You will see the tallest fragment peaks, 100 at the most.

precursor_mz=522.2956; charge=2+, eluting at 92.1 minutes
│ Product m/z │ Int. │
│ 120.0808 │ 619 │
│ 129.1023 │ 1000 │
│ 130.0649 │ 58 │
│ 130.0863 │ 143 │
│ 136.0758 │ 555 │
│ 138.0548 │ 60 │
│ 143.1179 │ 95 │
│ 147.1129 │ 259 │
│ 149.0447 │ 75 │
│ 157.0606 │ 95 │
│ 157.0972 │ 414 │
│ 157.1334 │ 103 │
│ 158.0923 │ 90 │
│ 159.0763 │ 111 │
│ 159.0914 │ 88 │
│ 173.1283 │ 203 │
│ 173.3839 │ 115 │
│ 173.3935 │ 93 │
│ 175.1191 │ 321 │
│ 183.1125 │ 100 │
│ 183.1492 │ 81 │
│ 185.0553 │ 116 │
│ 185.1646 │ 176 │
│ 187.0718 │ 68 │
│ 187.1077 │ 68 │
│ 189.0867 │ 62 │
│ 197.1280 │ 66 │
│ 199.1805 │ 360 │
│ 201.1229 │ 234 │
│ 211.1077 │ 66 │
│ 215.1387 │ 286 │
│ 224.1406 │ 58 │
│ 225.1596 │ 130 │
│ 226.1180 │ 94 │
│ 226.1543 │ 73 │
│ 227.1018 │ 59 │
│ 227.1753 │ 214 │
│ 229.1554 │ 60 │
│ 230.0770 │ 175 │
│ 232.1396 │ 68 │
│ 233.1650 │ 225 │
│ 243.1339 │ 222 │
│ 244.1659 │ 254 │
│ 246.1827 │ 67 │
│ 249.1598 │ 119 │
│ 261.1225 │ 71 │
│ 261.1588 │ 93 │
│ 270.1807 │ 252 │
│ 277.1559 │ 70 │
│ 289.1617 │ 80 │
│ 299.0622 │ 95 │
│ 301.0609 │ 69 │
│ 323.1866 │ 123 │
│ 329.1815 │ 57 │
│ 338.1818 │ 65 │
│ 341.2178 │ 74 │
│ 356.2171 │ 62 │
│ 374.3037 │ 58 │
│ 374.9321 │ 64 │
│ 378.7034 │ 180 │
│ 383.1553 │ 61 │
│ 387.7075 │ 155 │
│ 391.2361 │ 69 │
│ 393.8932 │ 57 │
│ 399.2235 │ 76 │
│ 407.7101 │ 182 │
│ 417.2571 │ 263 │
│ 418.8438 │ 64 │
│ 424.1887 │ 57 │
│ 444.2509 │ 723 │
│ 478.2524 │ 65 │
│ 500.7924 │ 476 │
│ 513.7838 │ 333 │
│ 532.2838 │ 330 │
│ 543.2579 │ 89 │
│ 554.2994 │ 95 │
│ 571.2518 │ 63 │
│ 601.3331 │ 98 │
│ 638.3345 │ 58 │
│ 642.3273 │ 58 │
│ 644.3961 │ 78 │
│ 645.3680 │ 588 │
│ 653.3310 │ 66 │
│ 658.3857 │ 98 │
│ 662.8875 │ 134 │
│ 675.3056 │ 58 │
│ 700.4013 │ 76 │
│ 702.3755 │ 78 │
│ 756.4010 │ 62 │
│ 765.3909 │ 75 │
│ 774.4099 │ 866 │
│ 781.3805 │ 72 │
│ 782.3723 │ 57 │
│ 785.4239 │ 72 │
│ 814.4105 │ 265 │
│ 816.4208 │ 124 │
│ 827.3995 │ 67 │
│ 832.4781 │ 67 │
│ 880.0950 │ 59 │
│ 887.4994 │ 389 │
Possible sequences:
1. [Carbamyl]-ILELDKNR	90%
Modifications: carbamylation on the N-terminus; Calculated mass: 1042.5771 Da; Precursor mass error: -0.4 ppm; Measured neutral mass: 1042.577 Da; Order taken from the database: none
Labelled peaks:
y1	175.1191
y2	289.1617
y3	417.2571
y4	532.2838
y5	645.3680
y5(2+)	323.1866
y6	774.4099
y6(2+)	387.7075
y7	887.4994
y7(2+)	444.2509
b1	157.0972
b2	270.1807
b3	399.2235
y1-NH3	158.0923
y6-H2O	756.4010
y6-H2O(2+)	378.7034
a1	129.1023
prec-NH3(2+)	513.7838
int(LEL)	356.2171

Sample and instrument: The sample: organism: human gut microbiota; material: fecal microbes (stool). Digested with trypsin. MS instrument: Orbitrap Fusion | fragmentation: HCD.